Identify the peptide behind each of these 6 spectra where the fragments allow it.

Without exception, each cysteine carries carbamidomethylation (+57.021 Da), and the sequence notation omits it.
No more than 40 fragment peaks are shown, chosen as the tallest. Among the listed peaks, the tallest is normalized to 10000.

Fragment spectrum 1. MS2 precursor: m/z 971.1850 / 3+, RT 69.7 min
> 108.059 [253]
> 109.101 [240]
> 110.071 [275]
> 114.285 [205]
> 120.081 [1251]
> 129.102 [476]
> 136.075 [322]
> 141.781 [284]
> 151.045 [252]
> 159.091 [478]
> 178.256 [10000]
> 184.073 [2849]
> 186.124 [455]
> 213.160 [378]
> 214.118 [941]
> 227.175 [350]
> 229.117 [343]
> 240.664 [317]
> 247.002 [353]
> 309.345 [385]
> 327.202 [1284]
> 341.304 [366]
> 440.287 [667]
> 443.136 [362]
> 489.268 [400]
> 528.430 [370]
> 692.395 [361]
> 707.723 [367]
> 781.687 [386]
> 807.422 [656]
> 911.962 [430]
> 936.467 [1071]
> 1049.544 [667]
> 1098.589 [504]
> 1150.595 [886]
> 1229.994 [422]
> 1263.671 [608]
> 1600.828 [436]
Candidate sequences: none found

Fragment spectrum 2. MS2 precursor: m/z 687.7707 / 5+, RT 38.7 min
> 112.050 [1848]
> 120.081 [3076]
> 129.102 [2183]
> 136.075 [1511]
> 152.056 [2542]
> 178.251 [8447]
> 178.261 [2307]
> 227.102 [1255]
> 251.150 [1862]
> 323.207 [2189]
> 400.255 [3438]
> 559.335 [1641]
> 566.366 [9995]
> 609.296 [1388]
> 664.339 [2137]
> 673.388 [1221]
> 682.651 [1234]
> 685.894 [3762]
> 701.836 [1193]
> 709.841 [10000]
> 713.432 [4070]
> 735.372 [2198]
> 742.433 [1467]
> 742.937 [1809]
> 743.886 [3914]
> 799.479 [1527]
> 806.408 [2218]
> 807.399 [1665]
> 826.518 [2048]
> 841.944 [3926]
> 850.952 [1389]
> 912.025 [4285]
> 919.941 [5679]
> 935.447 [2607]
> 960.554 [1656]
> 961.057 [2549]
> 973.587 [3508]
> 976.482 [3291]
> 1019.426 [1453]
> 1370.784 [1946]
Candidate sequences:
#1 KTVAPSTCSKPTCPPPELLGGPSVFIFPPKPK 0.90
Specificity: one end was not made by the enzyme
Annotated peaks: y5 566.366, y6 713.432, y7 826.518, y8 973.587, y13 1370.784, y13^2+ 685.894, y14^2+ 742.433, y17^2+ 912.025, y18^2+ 960.554, b4 400.255, b13^2+ 709.841, b17^2+ 919.941, b18^2+ 976.482, y1-H2O 129.102, PE internal 227.102, PPK internal 323.207, imm F 120.081, y14^2+ isotope 742.937, y18^2+ isotope 961.057

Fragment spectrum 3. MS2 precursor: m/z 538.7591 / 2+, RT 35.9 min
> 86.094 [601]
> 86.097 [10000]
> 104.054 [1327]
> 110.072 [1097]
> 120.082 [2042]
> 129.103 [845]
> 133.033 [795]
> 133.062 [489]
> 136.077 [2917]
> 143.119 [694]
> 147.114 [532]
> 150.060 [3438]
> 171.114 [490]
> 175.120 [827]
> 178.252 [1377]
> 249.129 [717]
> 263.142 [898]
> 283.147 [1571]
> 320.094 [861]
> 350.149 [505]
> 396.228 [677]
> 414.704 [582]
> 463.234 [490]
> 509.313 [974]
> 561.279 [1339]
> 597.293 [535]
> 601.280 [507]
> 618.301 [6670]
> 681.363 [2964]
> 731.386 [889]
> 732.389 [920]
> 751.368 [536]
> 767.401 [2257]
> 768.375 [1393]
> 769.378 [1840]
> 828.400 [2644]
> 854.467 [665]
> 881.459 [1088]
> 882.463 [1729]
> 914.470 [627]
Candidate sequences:
#1 LPAAGVGDM[Oxidation]VM 0.75
Annotated peaks: y1 150.060, y2 249.129, b6 509.313, b8 681.363, b9 828.400, GDM[Oxidation] internal 320.094, PAAGV internal 396.228, imm L/I 86.097, imm M 104.054

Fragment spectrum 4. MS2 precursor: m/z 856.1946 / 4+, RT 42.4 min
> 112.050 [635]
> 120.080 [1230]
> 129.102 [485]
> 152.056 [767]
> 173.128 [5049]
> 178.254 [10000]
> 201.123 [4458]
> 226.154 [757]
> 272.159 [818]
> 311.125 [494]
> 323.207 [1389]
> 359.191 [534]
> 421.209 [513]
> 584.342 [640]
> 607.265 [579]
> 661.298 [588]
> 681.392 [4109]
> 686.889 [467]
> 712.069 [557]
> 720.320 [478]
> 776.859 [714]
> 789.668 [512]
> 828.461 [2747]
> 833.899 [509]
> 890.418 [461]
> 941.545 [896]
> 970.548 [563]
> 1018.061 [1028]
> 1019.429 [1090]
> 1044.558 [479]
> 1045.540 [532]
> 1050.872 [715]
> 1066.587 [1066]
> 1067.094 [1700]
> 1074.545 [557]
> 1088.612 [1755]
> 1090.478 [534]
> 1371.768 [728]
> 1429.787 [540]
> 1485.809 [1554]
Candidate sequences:
#1 TVAPSTCSKPTCPPPELLGGPSVFIFPPKPKD 0.90
Specificity: one end was not made by the enzyme
Annotated peaks: y3 359.191, y5 584.342, y6 681.392, y7 828.461, y8 941.545, y9 1088.612, y12 1371.768, y14 1485.809, y19^2+ 1018.061, y20^2+ 1066.587, y29^3+ 1050.872, b2 201.123, b3 272.159, a2 173.128, KP internal 226.154, PPK internal 323.207, PPPE internal 421.209, PSTCSK internal 661.298, imm F 120.080, y20^2+ isotope 1067.094

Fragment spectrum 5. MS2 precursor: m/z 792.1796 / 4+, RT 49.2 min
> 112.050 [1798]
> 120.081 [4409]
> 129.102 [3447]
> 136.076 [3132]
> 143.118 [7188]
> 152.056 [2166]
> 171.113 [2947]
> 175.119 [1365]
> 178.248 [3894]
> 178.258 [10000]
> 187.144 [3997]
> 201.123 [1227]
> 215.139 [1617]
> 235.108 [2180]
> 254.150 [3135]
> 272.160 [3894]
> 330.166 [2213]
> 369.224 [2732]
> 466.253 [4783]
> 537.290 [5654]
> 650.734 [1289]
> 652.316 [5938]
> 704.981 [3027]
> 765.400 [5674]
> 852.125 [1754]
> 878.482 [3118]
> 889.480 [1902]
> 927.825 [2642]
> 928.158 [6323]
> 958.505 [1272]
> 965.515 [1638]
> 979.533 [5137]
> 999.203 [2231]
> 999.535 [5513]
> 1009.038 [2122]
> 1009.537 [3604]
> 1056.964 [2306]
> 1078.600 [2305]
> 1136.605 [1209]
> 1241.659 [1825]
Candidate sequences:
#1 GITIDISLWK[Trimethyl]FETSKYYVTIIDAPGHR 0.40
#2 GITIDISLWKFETSK[Trimethyl]YYVTIIDAPGHR 0.40
Annotated peaks (best match): y1 175.119, y4 466.253, y5 537.290, y6 652.316, y7 765.400, y8 878.482, y9 979.533, y10 1078.600, y11 1241.659, y22^3+ 889.480, y23^3+ 927.825, y24^3+ 965.515, y25^3+ 999.203, b2 171.113, b3 272.160, b3-H2O 254.150, a2 143.118, IT-CO internal 187.144, IS internal 201.123, IT internal 215.139, TID internal 330.166, imm F 120.081, imm Y 136.076, y23^3+ isotope 928.158, y25^3+ isotope 999.535

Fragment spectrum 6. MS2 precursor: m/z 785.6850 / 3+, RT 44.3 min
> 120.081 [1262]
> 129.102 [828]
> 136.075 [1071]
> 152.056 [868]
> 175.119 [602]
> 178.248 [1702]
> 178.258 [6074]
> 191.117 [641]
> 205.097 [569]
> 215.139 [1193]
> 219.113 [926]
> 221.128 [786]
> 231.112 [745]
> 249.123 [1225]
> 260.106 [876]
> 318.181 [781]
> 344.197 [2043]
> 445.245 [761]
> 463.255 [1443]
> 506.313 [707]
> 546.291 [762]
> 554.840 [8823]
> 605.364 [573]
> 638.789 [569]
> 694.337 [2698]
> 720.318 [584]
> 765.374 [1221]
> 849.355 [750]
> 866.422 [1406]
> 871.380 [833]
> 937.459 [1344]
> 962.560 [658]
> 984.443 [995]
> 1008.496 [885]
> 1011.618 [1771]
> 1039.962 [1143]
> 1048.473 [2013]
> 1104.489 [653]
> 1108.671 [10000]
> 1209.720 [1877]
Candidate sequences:
#1 MQQNIQELEEQLEEEESAR plus a sodium ion in place of a proton (+21.982 Da), site not determined 0.40
Annotated peaks: y1 175.119, y6 720.318, y17^2+ 1048.473, b2 260.106, y17-NH3^2+ 1039.962

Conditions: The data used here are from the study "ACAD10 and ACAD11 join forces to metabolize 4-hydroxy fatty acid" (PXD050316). The biological material was derived from Homo sapiens. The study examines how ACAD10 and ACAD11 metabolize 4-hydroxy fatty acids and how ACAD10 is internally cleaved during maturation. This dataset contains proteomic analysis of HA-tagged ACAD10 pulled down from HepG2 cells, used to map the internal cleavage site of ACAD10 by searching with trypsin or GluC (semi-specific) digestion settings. Conditions of this sample: material: cell lysate affinity pull-down; extract: anti-HA pull-down. Enzymatic digestion was performed using trypsin. Run on Orbitrap Fusion Lumos, fragmented with HCD.